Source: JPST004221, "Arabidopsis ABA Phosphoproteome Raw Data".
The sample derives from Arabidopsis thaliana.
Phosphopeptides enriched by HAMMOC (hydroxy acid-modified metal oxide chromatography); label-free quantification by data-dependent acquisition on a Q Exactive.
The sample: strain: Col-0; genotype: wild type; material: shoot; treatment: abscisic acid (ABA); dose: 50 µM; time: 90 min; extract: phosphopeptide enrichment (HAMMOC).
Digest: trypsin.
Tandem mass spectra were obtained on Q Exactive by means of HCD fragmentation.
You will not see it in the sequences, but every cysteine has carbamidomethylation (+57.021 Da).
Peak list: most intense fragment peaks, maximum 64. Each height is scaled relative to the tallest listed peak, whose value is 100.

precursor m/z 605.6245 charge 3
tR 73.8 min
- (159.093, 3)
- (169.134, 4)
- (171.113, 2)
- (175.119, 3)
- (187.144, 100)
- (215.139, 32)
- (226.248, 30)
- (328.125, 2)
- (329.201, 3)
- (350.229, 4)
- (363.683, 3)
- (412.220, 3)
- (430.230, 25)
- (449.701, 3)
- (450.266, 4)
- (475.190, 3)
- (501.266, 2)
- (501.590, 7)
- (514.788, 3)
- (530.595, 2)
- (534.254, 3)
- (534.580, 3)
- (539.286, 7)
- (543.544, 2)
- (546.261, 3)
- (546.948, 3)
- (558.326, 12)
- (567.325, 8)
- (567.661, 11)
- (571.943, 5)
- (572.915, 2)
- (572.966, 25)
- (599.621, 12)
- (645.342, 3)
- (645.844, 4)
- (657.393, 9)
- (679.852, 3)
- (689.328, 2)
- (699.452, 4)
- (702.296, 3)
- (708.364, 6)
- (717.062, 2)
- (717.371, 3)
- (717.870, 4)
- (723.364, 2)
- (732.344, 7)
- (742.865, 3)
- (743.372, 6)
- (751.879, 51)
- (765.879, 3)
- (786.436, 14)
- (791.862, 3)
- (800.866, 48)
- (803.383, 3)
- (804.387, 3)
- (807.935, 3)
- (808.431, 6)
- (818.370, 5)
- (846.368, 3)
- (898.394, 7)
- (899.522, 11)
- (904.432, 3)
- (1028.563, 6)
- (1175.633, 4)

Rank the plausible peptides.
TLSGS[+79.9663]NFEIEVKPADK
Confidence: probable

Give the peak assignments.
430.230: y4
558.326: y5
657.393: y6
329.201: y6²⁺
786.436: y7
899.522: y8
450.266: y8²⁺
1028.563: y9
514.788: y9²⁺
1175.633: y10
645.342: y11²⁺
800.866: y14²⁺
571.943: y15³⁺
215.139: b2
412.220: y4-H2O
679.852: y12-H3PO4²⁺
708.364: y13-H3PO4²⁺
751.879: y14-H3PO4²⁺
791.862: y14-H2O²⁺
689.328: b7-H3PO4
818.370: b8-H3PO4
187.144: a2
572.966: precursor-H3PO4³⁺
599.621: precursor-H2O³⁺
645.844: y11²⁺ isotope